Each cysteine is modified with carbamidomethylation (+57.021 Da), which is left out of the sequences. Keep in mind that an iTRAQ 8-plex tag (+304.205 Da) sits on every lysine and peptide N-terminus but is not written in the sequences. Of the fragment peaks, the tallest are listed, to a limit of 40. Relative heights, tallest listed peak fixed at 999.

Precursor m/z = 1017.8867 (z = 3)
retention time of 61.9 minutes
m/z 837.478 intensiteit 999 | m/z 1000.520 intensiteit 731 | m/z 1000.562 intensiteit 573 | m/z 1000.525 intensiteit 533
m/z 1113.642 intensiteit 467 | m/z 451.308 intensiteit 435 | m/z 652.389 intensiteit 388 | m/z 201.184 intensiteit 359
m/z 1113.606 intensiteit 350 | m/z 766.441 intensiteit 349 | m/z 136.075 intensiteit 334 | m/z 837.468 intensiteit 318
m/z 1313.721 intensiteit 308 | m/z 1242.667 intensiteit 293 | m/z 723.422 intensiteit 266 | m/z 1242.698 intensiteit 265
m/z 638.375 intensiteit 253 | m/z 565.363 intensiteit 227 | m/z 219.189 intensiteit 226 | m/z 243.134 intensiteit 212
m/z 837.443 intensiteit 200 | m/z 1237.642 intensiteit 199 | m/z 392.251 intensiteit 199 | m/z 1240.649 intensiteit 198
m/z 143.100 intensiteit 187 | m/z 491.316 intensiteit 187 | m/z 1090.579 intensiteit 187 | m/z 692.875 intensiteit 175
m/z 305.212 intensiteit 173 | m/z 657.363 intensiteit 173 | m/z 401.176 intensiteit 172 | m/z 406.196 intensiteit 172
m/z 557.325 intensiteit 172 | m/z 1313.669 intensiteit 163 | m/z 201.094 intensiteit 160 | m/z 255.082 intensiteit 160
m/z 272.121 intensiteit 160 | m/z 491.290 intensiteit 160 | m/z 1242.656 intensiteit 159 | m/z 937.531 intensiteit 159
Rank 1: SVFQAYIEAAEIMLEDDVASNK (prob. 99%)
Modified residues: only the fixed ones
Calculated monoisotopic mass: 3050.5732 Da
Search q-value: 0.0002
Precursor neutral mass: 3050.638 Da
Residues the ladder does not order: A10-D16, D17-V18, N21-K22
Peak assignments:
ion	m/z
imm. Y	136.075
int(IE)	243.134
intact tag	305.212
b(1)	392.251
int(YIE)	406.196
b(2)	491.316
y(2)	565.363
b(3)	638.375
y(3)	652.389
y(4)	723.422
b(4)	766.441
b(5)	837.478
y(6)	937.531
b(6)	1000.525
b(7)	1113.642
b(8)	1242.667
b(9)	1313.721

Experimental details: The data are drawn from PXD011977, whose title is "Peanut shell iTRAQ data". Sampled organism(s): Arachis hypogaea. The sample: run type: fraction series; material: shell; extract: high-pH reversed-phase peptide fraction; itraq channels: mixed treatment conditions. Protein cleavage by trypsin. Tandem mass spectra were obtained on TripleTOF 5600.